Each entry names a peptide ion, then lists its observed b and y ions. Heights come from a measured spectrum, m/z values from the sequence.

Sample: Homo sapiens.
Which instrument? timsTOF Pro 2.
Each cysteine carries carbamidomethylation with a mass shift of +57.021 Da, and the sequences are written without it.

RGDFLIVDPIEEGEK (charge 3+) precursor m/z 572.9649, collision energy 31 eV
- 329.157[2893] b3
- 333.177[1978] y3
- 351.700[2454] b6^2+
- 401.203[3516] y7^2+
- 458.717[3809] y8^2+
- 462.219[2124] y4
- 476.225[2014] b4
- 589.309[10000] b5
- 591.262[3772] y5
- 621.335[403] y11^2+
- 702.393[7217] b6
- 704.346[1025] y6
- 801.399[4578] y7
- 801.462[989] b7
- 916.426[4138] y8
- 916.489[366] b8
- 1015.494[1501] y9

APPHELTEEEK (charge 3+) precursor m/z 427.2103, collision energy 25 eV
- 266.629[4578] b5^2+
- 276.155[2771] y2
- 318.148[3977] y5^2+
- 405.198[723] y3
- 507.741[7109] y8^2+
- 534.241[4277] y4
- 556.267[10000] y9^2+
- 604.793[8794] y10^2+
- 635.288[7227] y5
- 748.372[3132] y6
- 875.426[602] b8
- 877.415[4758] y7
- 1014.474[1626] y8

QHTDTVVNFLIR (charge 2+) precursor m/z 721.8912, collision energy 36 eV
- 266.125[3496] b2
- 288.203[3008] y2
- 367.172[699] b3
- 401.287[1748] y3
- 482.199[1538] b4
- 548.355[1538] y4
- 583.247[4265] b5
- 662.398[10000] y5
- 682.315[2727] b6
- 761.467[6294] y6
- 781.384[1958] b7
- 860.535[1818] y7
- 895.427[699] b8
- 961.583[1748] y8
- 1076.610[1678] y9
- 1177.658[3635] y10

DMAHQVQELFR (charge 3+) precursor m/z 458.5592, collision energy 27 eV
- 318.112[1487] b3
- 322.187[3445] y2
- 435.271[10000] y3
- 455.171[946] b4
- 528.783[4663] y8^2+
- 564.301[2905] y9^2+
- 564.314[2297] y4
- 583.229[4324] b5
- 682.298[1689] b6
- 692.373[2974] y5
- 791.441[2162] y6
- 810.356[676] b7
- 919.500[2230] y7

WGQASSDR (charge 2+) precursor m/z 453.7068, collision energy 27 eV
- 290.146[2150] y2
- 372.167[1121] b3
- 377.178[2056] y3
- 464.210[5142] y4
- 535.247[7104] y5
- 663.306[2150] y6
- 720.327[10000] y7

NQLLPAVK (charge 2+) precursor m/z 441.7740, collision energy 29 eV
- 243.109[3279] b2
- 246.181[4961] y2
- 317.218[2480] y3
- 356.193[3999] b3
- 414.271[10000] y4
- 527.355[5679] y5
- 640.439[7598] y6
- 768.498[2400] y7

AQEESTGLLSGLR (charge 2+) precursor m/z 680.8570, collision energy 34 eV
- 200.103[4026] b2
- 329.146[5845] b3
- 345.224[1948] y3
- 432.257[8701] y4
- 458.188[4417] b4
- 545.220[649] b5
- 545.341[5391] y5
- 646.268[2922] b6
- 658.425[4546] y6
- 703.289[1688] b7
- 715.446[10000] y7
- 816.373[4026] b8
- 816.494[5322] y8
- 903.526[7920] y9
- 1032.568[3701] y10
- 1161.611[4351] y11

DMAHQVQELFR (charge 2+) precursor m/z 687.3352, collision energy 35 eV
- 435.271[5249] y3
- 455.171[10000] b4
- 564.314[6748] y4
- 583.229[5752] b5
- 692.373[9502] y5
- 791.441[7002] y6
- 919.500[6250] y7
- 939.399[2500] b8
- 1127.596[7500] y9

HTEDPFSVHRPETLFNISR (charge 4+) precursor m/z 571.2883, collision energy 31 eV
- 239.114[922] b2
- 245.143[1871] y4^2+
- 262.151[3018] y2
- 364.156[1173] b6^2+
- 368.156[698] b3
- 375.235[670] y3
- 407.672[1396] b7^2+
- 483.183[10000] b4
- 489.278[1229] y4
- 490.264[1509] y8^2+
- 580.236[1173] b5
- 616.841[1173] y10^2+
- 636.346[5308] y5
- 685.370[1592] y11^2+
- 716.834[1089] b12^2+
- 727.305[1229] b6
- 734.905[2932] y12^2+
- 749.430[1509] y6
- 767.358[1425] b13^2+
- 778.421[5000] y13^2+
- 814.337[1006] b7
- 823.900[1564] b14^2+
- 850.478[307] y7
- 851.955[2290] y14^2+
- 897.434[1089] b15^2+
- 900.481[2402] y15^2+
- 913.405[279] b8
- 957.995[1537] y16^2+
- 979.521[726] y8
- 1076.573[559] y9

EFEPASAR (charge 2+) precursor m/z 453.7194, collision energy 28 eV
- 277.118[2917] b2
- 333.188[7041] y3
- 404.225[2146] y4
- 406.161[429] b3
- 501.278[10000] y5
- 630.321[2146] y6
- 777.389[2017] y7

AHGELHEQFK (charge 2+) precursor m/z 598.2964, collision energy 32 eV
- 294.181[4666] y2
- 395.167[8999] b4
- 422.240[7002] y3
- 508.251[4167] b5
- 551.282[1833] y4
- 645.310[1666] b6
- 688.341[10000] y5
- 774.353[3999] b7
- 801.425[3999] y6
- 902.411[2000] b8
- 987.489[3667] y8